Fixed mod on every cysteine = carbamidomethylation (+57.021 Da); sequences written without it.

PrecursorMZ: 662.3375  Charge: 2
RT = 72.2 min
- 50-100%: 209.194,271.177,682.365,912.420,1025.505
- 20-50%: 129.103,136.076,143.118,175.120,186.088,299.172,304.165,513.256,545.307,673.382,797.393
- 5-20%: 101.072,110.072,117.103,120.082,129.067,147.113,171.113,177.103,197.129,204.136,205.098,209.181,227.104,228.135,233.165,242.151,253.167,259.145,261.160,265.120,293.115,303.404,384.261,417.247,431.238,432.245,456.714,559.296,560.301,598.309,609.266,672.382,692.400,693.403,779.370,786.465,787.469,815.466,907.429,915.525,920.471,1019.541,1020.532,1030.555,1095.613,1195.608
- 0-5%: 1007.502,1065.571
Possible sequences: {"GAGILDDHQIER": "99%"}
PTMs: none; Monoisotopic mass: 1322.6579 Da; Error: +1.9 ppm; Share of listed intensity explained: 58%; Bond coverage: 10 of 11; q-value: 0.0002; Measured neutral mass: 1322.660 Da; Cleavage: one end was not made by the enzyme; Residues whose order the peaks leave open: G1-A2
Fragment ions: 1025.505 y(8)+; 912.420 y(7)+; 271.177 a(4)+; 682.365 y(5)+; 143.118 GI-CO internal; 797.393 y(6)+; 186.088 b(3)+; 175.120 y(1)+; 299.172 b(4)+; 304.165 y(2)+; 545.307 y(4)+; 513.256 y(8)++; 110.072 immonium H; 598.309 y(10)++; 101.072 a(2)+; 417.247 y(3)+; 129.067 b(2)+; 1195.608 y(10)+; 456.714 y(7)++; 779.370 b(8)+; 907.429 b(9)+; 242.151 QI internal; 171.113 GI internal; 1007.502 y(8)-H2O+

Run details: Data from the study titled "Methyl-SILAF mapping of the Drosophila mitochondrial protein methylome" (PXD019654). Source species: Drosophila melanogaster. Proteins were subjected to digestion with trypsin. MS2 fragmentation method: HCD.